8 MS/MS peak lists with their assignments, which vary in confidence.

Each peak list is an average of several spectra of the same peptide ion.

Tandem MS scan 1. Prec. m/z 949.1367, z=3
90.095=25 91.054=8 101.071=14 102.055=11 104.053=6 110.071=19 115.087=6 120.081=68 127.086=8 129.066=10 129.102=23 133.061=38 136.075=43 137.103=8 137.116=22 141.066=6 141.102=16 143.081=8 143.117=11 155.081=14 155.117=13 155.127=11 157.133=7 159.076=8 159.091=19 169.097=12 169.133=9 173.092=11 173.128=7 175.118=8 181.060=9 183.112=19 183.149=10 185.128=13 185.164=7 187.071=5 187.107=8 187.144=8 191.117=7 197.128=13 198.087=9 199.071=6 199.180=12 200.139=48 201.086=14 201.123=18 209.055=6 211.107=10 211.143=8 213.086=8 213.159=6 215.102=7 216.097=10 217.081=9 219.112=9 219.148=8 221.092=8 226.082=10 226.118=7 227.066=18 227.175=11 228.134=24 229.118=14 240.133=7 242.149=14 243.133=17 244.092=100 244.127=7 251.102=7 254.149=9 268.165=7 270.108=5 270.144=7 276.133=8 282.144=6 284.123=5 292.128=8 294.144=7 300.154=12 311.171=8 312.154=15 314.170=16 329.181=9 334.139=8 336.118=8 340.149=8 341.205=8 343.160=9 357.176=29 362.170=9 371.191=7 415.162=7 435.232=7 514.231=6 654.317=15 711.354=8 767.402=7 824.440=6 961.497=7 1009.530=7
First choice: NLTDYGAFVDLGGVDGLLHITDM[+15.9949]AWK[+8.0142] (60%)
Ions assigned:
mz,ion
104.053,imm(M)
110.071,imm(H)
120.081,imm(F)
136.075,imm(Y)
137.116,y1-H2O
155.127,y1
159.091,imm(W)
200.139,a2
211.107,b2-NH3
228.134,b2
276.133,int. GAF
292.128,int. YGA
311.171,b3-H2O
312.154,b3-NH3
329.181,b3
336.118,int. DYG
341.205,y2
343.160,int. DLGG
362.170,int. FVD
711.354,y6-CH4SO
824.440,y7-CH4SO
961.497,y8-CH4SO

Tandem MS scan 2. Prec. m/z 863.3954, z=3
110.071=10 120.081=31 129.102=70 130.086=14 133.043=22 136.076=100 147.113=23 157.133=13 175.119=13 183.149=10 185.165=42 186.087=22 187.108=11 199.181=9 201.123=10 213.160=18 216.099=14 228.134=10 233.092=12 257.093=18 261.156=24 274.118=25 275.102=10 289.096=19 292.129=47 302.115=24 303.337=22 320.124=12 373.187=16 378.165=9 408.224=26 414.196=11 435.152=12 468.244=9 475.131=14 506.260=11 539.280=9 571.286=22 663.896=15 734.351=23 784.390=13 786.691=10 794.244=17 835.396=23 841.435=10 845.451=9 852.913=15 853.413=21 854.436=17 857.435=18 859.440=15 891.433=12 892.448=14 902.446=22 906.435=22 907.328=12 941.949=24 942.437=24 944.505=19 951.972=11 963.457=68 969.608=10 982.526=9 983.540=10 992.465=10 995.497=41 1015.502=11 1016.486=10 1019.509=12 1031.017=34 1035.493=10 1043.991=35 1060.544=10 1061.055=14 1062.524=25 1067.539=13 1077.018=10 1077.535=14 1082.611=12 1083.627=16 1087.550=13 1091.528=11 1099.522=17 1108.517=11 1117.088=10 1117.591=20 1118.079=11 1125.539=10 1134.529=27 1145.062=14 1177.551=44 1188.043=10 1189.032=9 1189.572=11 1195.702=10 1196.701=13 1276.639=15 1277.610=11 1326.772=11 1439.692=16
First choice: [+100.0160]-GYDDEDILKYVDVGATYYFNK (99%)
Matched intensity: 36%
From protein: Outer membrane porin C (ompC, P06996)
Ions assigned:
mz,ion
120.081,imm(F)
129.102,y1-H2O
130.086,y1-NH3
136.076,imm(Y)
147.113,y1
228.134,int. VGA
261.156,y2
378.165,int. YVD
408.224,y3
475.131,int. DDED
506.260,int. KYVD
571.286,y4
734.351,y5
784.390,y13 2+
835.396,y6
906.435,y7
963.457,y8
1019.509,y17 2+
1062.524,y9
1077.018,y18 2+
1077.535,y18 2+ isotope
1125.539,y19-H2O 2+
1134.529,y19 2+
1177.551,y10
1439.692,y12

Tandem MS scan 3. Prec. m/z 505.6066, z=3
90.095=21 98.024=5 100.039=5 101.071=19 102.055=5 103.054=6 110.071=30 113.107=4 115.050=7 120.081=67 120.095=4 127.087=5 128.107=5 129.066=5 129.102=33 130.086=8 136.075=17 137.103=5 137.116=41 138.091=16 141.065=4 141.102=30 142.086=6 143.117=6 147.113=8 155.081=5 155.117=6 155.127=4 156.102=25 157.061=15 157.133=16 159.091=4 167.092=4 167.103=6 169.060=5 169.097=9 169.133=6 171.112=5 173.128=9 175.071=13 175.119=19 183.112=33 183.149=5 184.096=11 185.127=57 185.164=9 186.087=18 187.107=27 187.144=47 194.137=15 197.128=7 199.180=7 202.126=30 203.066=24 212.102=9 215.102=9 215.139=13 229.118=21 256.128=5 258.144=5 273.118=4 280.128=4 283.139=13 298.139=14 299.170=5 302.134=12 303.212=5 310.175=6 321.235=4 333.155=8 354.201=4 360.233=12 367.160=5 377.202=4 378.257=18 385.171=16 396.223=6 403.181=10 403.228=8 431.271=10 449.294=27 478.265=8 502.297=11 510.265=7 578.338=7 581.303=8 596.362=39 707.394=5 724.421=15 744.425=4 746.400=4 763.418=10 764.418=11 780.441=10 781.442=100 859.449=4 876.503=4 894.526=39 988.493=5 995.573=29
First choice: DLSDVTLGQFAGK[+8.0142]R (60%)
Ions assigned:
mz,ion
101.071,imm(Q)
120.081,imm(F)
175.119,y1
229.118,b2
298.139,b3-H2O

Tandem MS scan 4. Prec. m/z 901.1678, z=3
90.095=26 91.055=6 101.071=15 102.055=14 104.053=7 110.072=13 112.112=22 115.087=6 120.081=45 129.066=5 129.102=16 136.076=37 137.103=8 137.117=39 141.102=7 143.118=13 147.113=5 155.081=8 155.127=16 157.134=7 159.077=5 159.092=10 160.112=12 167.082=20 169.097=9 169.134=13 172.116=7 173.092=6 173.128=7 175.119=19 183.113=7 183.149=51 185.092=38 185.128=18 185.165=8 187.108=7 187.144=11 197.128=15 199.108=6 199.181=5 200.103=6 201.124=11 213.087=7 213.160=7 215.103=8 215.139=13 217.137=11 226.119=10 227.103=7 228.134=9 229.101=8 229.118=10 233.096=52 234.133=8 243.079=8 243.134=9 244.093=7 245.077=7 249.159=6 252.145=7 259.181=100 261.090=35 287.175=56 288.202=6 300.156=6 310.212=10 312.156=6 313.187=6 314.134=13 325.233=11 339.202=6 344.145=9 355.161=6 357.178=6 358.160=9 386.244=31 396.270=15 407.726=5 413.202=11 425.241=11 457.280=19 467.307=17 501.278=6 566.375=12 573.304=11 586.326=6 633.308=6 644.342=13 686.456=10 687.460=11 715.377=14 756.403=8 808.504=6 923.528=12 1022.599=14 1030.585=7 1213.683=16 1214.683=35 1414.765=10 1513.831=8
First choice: EMLPIVDK[+8.0142]PMIQYIVDEIVAAGIK[+8.0142] (90%)
Matched intensity: 22%
From protein: UTP--glucose-1-phosphate uridylyltransferase (galF, P0AAB6)
Ions assigned:
mz,ion
101.071,imm(Q)
102.055,a1
104.053,imm(M)
136.076,imm(Y)
137.117,y1-H2O
155.127,y1
233.096,a2
243.079,b2-H2O
261.090,b2
325.233,y3
396.270,y4
467.307,y5
566.375,y6
808.504,y8
923.528,y9
1022.599,y10

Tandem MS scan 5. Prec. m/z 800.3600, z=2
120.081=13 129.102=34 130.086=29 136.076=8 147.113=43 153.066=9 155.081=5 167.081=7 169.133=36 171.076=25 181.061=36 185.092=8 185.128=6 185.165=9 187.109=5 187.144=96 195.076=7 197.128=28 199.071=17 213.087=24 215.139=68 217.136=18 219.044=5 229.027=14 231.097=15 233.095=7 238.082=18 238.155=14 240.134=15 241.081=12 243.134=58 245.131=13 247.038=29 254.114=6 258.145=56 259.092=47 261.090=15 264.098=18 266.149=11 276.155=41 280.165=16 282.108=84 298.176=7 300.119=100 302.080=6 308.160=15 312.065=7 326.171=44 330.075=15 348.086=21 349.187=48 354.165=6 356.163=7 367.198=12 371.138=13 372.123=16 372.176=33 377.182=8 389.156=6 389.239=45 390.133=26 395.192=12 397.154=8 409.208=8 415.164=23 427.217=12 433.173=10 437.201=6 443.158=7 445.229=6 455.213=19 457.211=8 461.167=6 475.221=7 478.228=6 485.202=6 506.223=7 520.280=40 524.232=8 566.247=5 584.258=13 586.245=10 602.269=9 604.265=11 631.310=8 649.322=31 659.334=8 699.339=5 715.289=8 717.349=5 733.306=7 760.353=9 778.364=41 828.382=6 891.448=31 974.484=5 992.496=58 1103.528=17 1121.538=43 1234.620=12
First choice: EC[+31.9898]TLETLEEMLEK (98%)
Matched intensity: 35%
From protein: DNA-binding protein H-NS (hns, P0ACF8)
Ions assigned:
mz,ion
129.102,y1-H2O
130.086,y1-NH3
147.113,y1
247.038,b2-H2O
258.145,y2-H2O
276.155,y2
348.086,b3-H2O
354.165,int. LEE-H2O
372.123,int. EEM-H2O
372.176,int. LEE
389.239,y3
390.133,int. EEM
445.229,int. TLET
461.167,b4-H2O
520.280,y4
631.310,y5-H2O
649.322,y5
659.334,y11-H2O 2+
760.353,y6-H2O
778.364,y6
891.448,y7
974.484,y8-H2O
992.496,y8
1103.528,y9-H2O
1121.538,y9
1234.620,y10

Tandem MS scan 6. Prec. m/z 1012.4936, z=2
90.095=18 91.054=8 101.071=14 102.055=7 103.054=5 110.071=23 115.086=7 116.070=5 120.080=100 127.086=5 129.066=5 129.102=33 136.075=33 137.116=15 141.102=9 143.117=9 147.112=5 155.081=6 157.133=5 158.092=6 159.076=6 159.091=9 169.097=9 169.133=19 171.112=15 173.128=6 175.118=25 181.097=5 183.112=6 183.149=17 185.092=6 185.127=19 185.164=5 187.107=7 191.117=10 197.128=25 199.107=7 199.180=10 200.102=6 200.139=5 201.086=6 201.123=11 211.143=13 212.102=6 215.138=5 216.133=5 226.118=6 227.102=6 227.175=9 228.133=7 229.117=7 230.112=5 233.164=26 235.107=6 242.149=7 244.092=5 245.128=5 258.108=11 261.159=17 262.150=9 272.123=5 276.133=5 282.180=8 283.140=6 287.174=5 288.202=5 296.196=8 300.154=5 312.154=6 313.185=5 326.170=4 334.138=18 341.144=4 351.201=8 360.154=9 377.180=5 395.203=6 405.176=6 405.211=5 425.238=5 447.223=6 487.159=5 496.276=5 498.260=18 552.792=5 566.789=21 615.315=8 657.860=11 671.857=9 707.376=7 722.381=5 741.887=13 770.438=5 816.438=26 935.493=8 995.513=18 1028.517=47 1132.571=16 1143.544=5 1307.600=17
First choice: LFADAF[+0.9840]SKDPDFYAFIR (90%)
Matched intensity: 31%
From protein: Modulator of FtsH protease HflC (hflC, P0ABC3)
Ions assigned:
mz,ion
120.080,imm(F)
136.075,imm(Y)
158.092,y1-NH3
175.118,y1
233.164,a2
258.108,int. ADA
261.159,b2
288.202,y2
334.138,int. FAD
360.154,int. PDF
405.176,int. FADA
447.223,b4
816.438,y6
1028.517,y8
1143.544,y9

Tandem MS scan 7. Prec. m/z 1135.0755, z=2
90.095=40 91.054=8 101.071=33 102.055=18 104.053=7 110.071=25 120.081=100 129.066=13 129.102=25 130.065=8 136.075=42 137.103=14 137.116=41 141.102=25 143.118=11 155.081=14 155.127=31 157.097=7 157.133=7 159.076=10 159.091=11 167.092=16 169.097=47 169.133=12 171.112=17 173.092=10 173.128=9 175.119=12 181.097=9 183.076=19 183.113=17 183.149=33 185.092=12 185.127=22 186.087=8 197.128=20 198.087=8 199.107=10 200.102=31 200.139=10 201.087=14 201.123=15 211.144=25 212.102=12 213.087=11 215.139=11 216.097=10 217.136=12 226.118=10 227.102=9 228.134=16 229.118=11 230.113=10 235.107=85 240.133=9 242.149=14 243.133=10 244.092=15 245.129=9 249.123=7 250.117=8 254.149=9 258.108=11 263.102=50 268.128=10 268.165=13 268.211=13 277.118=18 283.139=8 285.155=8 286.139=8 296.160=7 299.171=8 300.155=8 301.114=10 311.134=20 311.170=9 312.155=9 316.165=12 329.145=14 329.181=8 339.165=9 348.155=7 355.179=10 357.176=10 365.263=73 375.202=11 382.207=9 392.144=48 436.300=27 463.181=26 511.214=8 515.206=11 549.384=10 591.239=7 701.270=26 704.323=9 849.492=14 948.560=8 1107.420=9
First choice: DFEAQLASTETQVGNELAPLK[+8.0142] (99%)
Matched intensity: 40%
From protein: High-affinity zinc uptake system protein ZnuA (znuA, P39172)
Ions assigned:
mz,ion
101.071,imm(Q)
102.055,imm(E)
120.081,imm(F)
137.116,y1-H2O
155.127,y1
235.107,a2
263.102,b2
268.211,y2
285.155,int. QVG
301.114,int. GNE
311.134,int. EAQ-H2O
311.170,int. TQV-H2O
329.145,int. EAQ
329.181,int. TQV
339.165,int. NEL-H2O
348.155,int. FEA
357.176,int. NEL
365.263,y3
392.144,b3
436.300,y4
463.181,b4
549.384,y5
591.239,b5
704.323,b6
849.492,y8
948.560,y9

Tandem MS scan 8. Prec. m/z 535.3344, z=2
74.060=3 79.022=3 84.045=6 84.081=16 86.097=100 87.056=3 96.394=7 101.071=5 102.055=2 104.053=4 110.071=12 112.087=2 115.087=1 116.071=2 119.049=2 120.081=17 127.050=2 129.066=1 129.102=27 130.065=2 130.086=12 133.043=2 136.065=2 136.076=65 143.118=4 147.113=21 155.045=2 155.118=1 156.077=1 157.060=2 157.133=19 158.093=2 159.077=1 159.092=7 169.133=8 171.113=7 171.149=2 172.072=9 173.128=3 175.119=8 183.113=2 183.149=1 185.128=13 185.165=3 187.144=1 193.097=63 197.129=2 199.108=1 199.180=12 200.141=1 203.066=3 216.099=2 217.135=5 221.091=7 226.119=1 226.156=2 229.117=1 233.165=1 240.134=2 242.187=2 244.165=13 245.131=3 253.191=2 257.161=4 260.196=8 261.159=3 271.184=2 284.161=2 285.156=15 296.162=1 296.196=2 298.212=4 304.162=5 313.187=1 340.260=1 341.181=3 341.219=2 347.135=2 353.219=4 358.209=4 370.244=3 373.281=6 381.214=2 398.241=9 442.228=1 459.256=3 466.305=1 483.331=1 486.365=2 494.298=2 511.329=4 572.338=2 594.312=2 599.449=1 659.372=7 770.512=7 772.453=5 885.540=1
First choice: ALILSLTNPK (99%)
Matched intensity: 40%
From protein: Leucine efflux protein (leuE, P76249)
Ions assigned:
mz,ion
74.060,imm(T)
84.081,imm(K-NH3)
86.097,imm(L/I)
87.056,imm(N)
129.102,y1-H2O
130.086,y1-NH3
147.113,y1
157.133,a2
185.128,b2
226.156,y2-H2O
244.165,y2
298.212,b3
340.260,int. LIL
341.181,y3-NH3
358.209,y3
442.228,y4-NH3
459.256,y4
572.338,y5
659.372,y6
772.453,y7
885.540,y8

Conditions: Organism of origin: Escherichia coli. Fragmentation type: HCD.